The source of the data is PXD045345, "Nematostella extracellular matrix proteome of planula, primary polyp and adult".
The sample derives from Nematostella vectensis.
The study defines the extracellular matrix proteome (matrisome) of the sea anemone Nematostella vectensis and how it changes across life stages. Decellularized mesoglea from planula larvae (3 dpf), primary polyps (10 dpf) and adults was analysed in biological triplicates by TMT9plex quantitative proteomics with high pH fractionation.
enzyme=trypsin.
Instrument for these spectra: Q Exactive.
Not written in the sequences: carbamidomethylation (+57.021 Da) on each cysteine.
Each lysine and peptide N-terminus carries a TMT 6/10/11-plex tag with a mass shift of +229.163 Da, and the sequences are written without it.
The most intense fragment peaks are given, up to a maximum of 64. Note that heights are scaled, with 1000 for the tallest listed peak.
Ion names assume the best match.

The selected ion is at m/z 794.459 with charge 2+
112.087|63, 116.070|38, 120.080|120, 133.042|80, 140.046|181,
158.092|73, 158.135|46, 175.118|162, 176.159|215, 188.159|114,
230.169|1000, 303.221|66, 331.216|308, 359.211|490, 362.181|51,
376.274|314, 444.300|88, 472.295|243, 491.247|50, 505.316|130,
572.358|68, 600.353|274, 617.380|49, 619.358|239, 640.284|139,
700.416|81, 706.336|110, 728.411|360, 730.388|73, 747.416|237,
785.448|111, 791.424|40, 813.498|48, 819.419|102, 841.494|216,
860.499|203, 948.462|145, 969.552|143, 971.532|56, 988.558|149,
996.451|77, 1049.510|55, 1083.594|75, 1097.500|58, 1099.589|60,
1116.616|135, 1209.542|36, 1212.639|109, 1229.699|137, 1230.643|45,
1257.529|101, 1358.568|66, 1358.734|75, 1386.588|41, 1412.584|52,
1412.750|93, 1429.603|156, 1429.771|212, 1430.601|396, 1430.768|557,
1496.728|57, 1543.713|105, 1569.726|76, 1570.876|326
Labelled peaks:
376.274 y_1
505.316 y_2
619.358 y_3
747.416 y_4
860.499 y_5
988.558 y_6
1116.616 y_7
1229.699 y_8
359.211 b_1
472.295 b_2
600.353 b_3
728.411 b_4
841.494 b_5
969.552 b_6
1083.594 b_7
1212.639 b_8
730.388 y_4-NH3
971.532 y_6-NH3
1099.589 y_7-NH3
331.216 a_1
444.300 a_2
572.358 a_3
700.416 a_4
813.498 a_5
785.448 precursor-H2O(2+)
230.169 intact tag
Top candidate: ELQQLQNEK
Certainty: 0.99
Lower-ranked matches: none in contention
PTMs: only the fixed ones
Molecular formula: C63[13C]8H120N16[15N]2O22
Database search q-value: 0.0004
Residues whose order the peaks leave open: none